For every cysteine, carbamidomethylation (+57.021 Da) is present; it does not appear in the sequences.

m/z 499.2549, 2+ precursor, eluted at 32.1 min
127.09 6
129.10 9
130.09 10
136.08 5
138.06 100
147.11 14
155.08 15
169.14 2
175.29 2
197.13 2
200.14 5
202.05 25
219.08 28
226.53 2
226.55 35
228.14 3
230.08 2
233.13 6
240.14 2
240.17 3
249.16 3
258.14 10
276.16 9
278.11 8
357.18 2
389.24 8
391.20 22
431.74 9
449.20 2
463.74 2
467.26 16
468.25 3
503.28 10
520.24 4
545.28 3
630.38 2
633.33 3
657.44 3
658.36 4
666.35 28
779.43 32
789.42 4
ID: AM[+15.9949]IYNIEK
ID confidence: 0.99
PTMs: oxidation on M2
Molecular formula: C44H72N10O14S
Calculated monoisotopic mass: 996.4950 Da
Precursor error: +0.2 ppm
Share of listed intensity explained: 52%
Measured neutral mass: 996.495 Da
Residues whose order the peaks leave open: none
Fragment annotation: y1-H2O = 129.10, y1-NH3 = 130.09, Imm-Y = 136.08, y1 = 147.11, b2-CH4SO = 155.08, b2 = 219.08, y2-H2O = 258.14, y2 = 276.16, internal NIE = 357.18, y3 = 389.24, internal IYN = 391.20, y7-CH4SO 2+ = 431.74, y7 2+ = 463.74, p-CH4SO 2+ = 467.26, y4 = 503.28, internal YNIE = 520.24, b5-CH4SO = 545.28, b6-CH4SO = 658.36, y5 = 666.35, y6 = 779.43

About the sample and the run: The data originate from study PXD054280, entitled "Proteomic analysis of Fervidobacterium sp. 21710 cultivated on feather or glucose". The sample: organism: Fervidobacterium sp; strain: DSM 21710; genome: CP126500. Proteins were cut into peptides with trypsin. Acquisition instrument: Orbitrap Exploris 480.